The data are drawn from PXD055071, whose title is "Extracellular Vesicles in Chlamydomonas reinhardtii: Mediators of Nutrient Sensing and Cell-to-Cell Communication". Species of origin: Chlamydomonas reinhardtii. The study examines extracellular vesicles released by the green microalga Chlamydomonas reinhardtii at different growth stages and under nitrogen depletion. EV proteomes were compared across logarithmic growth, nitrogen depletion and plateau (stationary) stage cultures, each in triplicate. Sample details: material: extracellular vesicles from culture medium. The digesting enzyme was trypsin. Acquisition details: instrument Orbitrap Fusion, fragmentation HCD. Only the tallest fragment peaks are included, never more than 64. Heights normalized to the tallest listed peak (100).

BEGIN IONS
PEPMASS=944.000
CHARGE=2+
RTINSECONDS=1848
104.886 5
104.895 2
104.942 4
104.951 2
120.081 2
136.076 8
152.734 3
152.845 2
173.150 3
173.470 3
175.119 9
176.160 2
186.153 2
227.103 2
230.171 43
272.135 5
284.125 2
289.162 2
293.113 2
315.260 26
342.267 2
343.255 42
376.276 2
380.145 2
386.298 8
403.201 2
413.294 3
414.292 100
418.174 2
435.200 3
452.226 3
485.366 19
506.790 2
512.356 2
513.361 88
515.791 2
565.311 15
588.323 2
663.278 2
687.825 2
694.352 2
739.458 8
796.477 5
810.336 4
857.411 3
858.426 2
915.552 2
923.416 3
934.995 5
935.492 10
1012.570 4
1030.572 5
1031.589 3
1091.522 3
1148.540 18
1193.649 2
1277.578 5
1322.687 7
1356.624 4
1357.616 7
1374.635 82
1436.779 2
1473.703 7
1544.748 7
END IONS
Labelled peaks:
mz,ion
175.119,y1 +R
289.162,y2 +N
452.226,y3 +Y
565.311,y4 +L
694.352,y5 +E
857.411,y6 +Y
1091.522,y8 +FS
1148.540,y9 +G
1277.578,y10 +E
1374.635,y11 +P
687.825,y11^2+
1473.703,y12 +V
1544.748,y13 +A
343.255,b1 +(+229.16)-I
414.292,b2 +A
513.361,b3 +V
739.458,b5 +PE
796.477,b6 +G
1030.572,b8 +FS
1193.649,b9 +Y
1322.687,b10 +E
272.135,y2-NH3
435.200,y3-NH3
1356.624,y11-H2O
1357.616,y11-NH3
1012.570,b8-H2O
315.260,a1
386.298,a2
485.366,a3
934.995,p-H2O^2+
935.492,p-NH3^2+
227.103,internal PE
284.125,internal PEG
293.113,internal YE
380.145,internal SYE
120.081,imm F
136.076,imm Y
230.171,cleaved tag
Candidate sequences:
1. (+229.16)-IAVPEGFSYELYNR (confidence 99%)
Modified residues: a TMT 6/10/11-plex tag on the N-terminus
Formula: C85[13C]4H132N19[15N]O25
Matched intensity: 90%
Bonds covered: 12 of 13
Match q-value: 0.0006
Protein: UDP-arabinopyranose mutase (EZY11, A2PZC2)
Precursor neutral mass: 1885.985 Da